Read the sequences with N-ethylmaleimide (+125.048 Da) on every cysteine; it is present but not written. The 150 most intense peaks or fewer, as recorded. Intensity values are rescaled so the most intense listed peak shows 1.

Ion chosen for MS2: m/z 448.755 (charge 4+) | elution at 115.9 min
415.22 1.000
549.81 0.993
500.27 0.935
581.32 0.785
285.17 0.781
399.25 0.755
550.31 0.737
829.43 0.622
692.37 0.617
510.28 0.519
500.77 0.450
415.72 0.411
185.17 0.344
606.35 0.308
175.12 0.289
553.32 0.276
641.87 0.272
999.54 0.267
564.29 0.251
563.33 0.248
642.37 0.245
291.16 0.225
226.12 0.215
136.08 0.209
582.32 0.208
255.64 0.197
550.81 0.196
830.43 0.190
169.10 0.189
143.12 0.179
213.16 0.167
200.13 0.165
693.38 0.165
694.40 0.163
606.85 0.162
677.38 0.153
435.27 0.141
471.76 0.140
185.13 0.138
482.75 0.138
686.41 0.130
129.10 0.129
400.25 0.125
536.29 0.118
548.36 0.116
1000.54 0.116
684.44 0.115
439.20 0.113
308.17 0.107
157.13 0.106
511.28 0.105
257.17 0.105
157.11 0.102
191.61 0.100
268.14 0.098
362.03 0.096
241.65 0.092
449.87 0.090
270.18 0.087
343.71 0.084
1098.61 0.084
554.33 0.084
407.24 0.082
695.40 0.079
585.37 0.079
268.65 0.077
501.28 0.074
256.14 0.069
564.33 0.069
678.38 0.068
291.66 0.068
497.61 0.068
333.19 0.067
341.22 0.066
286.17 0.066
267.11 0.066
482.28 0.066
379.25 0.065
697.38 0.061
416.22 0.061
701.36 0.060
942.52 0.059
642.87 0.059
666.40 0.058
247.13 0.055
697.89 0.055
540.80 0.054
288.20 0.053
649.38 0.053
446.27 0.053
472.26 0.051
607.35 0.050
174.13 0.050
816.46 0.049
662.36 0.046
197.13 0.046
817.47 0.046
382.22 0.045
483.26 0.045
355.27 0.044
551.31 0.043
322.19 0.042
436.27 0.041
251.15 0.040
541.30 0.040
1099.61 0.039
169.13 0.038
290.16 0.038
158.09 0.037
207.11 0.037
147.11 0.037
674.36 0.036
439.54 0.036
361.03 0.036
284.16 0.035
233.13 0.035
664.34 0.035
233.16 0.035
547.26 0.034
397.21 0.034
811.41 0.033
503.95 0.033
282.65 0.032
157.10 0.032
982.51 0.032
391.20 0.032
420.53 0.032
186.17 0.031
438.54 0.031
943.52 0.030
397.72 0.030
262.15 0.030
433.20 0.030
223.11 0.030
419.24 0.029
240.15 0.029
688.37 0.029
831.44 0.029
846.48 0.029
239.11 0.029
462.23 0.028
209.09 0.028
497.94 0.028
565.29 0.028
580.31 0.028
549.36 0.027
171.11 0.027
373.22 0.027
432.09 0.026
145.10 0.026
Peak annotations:
129.10 int(VG-CO)
143.12 int(GI-CO)
157.10 int(VG)
157.11 y1-H2O+
157.13 int(AL-CO)
158.09 y1-NH3+
171.11 int(GI)
175.12 y1+
185.13 int(AL)
185.17 int(LV-CO)
186.17 int(LV-CO) isotope
191.61 b3++
213.16 int(LV)
226.12 int(QP)
239.11 int(HE-CO)
247.13 b4-NH3++
251.15 int(IH)
255.64 b4++
256.14 b4++ isotope
257.17 a2+
267.11 int(HE)
268.14 b2-NH3+
270.18 int(LVG)
282.65 b5-NH3++
285.17 b2+
286.17 b2+ isotope
288.20 y2+
291.16 b5++
291.66 b5++ isotope
308.17 int(GIH)
341.22 int(ALVG)
382.22 b3+
407.24 int(VGIH)
415.22 y6++
415.72 y6++ isotope
416.22 y6++ 2nd isotope
435.27 y3+
436.27 y3+ isotope
471.76 y7++
472.26 y7++ isotope
482.28 a4+
500.27 y8++
500.77 y8++ isotope
501.28 y8++ 2nd isotope
510.28 b4+
511.28 b4+ isotope
540.80 y9-H2O++
549.81 y9++
550.31 y9++ isotope
550.81 y9++ 2nd isotope
551.31 y9++ 3rd isotope
553.32 a5+
554.33 a5+ isotope
563.33 y4+
564.29 b5-NH3+
564.33 y4+ isotope
565.29 b5-NH3+ isotope
581.32 b5+
582.32 b5+ isotope
606.35 y10++
606.85 y10++ isotope
607.35 y10++ 2nd isotope
641.87 y11++
642.37 y11++ isotope
642.87 y11++ 2nd isotope
666.40 a6+
674.36 y5-H2O+
677.38 b6-NH3+
678.38 b6-NH3+ isotope
692.37 y5+
693.38 y5+ isotope
694.40 b6+
695.40 b6+ isotope
697.38 y12-NH3++
697.89 y12-NH3++ isotope
811.41 y6-H2O+
829.43 y6+
830.43 y6+ isotope
831.44 y6+ 2nd isotope
942.52 y7+
943.52 y7+ isotope
982.51 y8-NH3+
999.54 y8+
1000.54 y8+ isotope
1098.61 y9+
1099.61 y9+ isotope
Proposed sequence: RQPQALVGIHEQFLR - very strong
Modified residues: none | Formula: C80H130N26O21 | Monoisotopic mass: 1790.9904 Da | Explained intensity: 78% | Protein: Cullin-associated NEDD8-dissociated protein 1 (Cand1, Q9VKY2) | Protein positions: 721-735 | Species: Drosophila melanogaster | Measured neutral mass: 1790.991 Da | Order not fixed by the main ion series: R1-Q2

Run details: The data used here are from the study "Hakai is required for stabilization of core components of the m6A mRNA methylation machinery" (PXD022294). Species of origin: Drosophila melanogaster. Sample details: strain: S2R+; material: cells; genotype: control knockdown (lacZ dsRNA). The digest was prepared with trypsin. Precursors were fragmented using HCD; instrument: Q Exactive Plus.